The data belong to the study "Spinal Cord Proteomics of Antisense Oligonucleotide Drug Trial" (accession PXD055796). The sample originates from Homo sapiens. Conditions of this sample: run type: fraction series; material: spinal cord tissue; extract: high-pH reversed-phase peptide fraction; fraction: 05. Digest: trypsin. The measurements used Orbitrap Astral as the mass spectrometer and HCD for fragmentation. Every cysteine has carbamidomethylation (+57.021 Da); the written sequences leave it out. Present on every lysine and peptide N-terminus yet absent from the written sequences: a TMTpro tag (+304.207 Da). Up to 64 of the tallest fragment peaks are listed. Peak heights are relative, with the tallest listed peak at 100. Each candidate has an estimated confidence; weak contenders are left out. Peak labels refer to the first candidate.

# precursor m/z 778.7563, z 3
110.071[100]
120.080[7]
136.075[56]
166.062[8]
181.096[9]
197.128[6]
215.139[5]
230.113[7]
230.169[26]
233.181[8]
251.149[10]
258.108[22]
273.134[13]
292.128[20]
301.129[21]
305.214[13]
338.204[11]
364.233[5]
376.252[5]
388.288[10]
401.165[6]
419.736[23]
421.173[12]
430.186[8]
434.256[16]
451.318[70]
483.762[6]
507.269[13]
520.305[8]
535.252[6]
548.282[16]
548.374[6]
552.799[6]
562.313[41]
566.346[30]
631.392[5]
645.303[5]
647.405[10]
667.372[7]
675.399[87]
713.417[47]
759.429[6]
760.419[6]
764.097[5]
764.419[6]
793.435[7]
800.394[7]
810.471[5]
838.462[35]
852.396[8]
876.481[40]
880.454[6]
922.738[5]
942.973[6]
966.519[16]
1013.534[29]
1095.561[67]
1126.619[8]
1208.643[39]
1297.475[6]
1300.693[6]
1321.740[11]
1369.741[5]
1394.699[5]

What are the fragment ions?
451.318: y(1) +K, 566.346: y(2) +D, 713.417: y(3) +F, 876.481: y(4) +Y, 1013.534: y(5) +H, 507.269: y(5)(2+), 1126.619: y(6) +I, 434.256: b(1) +E, 562.313: b(2) +Q, 675.399: b(3) +L, 838.462: b(4) +Y, 966.519: b(5) +Q, 1095.561: b(6) +E, 1208.643: b(7) +I, 1321.740: b(8) +I, 647.405: a(3), 810.471: a(4), 230.113: internal QE-CO, 251.149: internal IH, 258.108: internal QE, 273.134: internal HY-CO, 292.128: internal YQ, 301.129: internal HY, 364.233: internal IIH, 421.173: internal YQE, 110.071: imm H, 120.080: imm F, 136.075: imm Y, 305.214: tag ion

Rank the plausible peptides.
EQLYQEIIHYFDK
Estimated confidence: 0.99